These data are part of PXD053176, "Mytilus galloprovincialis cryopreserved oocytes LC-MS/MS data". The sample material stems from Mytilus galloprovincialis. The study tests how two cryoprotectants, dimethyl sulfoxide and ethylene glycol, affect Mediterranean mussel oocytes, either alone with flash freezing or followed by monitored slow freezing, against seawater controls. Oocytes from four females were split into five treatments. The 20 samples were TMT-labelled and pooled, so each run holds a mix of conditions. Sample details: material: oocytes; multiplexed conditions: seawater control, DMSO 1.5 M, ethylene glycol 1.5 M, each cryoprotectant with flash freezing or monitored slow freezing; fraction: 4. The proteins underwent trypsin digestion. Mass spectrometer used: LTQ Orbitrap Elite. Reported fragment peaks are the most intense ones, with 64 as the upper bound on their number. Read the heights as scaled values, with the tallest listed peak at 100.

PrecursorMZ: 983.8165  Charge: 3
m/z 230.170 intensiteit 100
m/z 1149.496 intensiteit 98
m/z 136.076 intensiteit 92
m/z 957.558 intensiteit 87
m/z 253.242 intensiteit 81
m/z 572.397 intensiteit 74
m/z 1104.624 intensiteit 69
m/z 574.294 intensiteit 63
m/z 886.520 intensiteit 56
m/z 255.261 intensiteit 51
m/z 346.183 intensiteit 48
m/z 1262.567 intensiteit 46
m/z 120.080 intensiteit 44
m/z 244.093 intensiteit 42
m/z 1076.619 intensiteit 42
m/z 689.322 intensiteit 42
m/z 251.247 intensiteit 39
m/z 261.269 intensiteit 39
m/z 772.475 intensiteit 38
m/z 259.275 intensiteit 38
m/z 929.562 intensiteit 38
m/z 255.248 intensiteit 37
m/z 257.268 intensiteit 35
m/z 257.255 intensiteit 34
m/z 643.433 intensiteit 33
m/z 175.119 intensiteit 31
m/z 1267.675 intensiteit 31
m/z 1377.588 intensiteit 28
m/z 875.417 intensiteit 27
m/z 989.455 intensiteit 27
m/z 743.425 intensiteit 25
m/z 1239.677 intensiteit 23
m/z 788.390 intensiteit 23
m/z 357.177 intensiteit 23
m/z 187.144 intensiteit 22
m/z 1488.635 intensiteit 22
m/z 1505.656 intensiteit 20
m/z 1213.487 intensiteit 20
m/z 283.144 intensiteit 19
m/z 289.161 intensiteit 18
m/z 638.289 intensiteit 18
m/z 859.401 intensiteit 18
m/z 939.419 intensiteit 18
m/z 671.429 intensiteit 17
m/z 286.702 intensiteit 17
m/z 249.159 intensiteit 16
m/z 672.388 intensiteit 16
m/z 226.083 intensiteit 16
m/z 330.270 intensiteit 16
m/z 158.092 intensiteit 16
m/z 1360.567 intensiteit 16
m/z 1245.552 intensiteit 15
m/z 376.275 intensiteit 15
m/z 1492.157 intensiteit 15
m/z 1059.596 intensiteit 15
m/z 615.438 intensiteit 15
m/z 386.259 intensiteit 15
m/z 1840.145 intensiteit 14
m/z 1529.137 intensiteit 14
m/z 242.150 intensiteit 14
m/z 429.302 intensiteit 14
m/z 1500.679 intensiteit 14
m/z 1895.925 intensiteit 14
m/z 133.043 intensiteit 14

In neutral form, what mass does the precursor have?
The neutral mass is 2948.428 Da, from (m/z − 1.00728) × 3.

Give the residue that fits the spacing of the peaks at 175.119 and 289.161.
Taking the difference yields 114.042, in agreement with asparagine (N), residue mass 114.043.

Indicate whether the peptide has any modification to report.
Yes, it bears a TMT 6/10/11-plex tag on K3, carbamidomethylation on C14 and oxidation on M21.

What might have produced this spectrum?
1. TLK[TMT6plex]AENAFYLQDIC[Carbamidomethyl]NSVDTTM[Oxidation]NR (99%)

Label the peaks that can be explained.
120.080,immonium F
133.043,immonium C(cam)
136.076,immonium Y
158.092,y(1)-NH3+
175.119,y(1)+
187.144,a(2)+
230.170,intact tag
286.702,b(3)++
289.161,y(2)+
357.177,int LQD
572.397,b(3)+
574.294,y(5)-CH4SO+
615.438,a(4)+
638.289,y(5)+
643.433,b(4)+
671.429,int LK[TMT6plex]AE
672.388,int K[TMT6plex]AEN
689.322,y(6)-CH4SO+
772.475,b(5)+
788.390,y(7)-CH4SO+
875.417,y(8)-CH4SO+
886.520,b(6)+
929.562,a(7)+
939.419,y(8)+
957.558,b(7)+
1104.624,b(8)+
1149.496,y(10)-CH4SO+
1213.487,y(10)+
1267.675,b(9)+
1505.656,y(13)-CH4SO+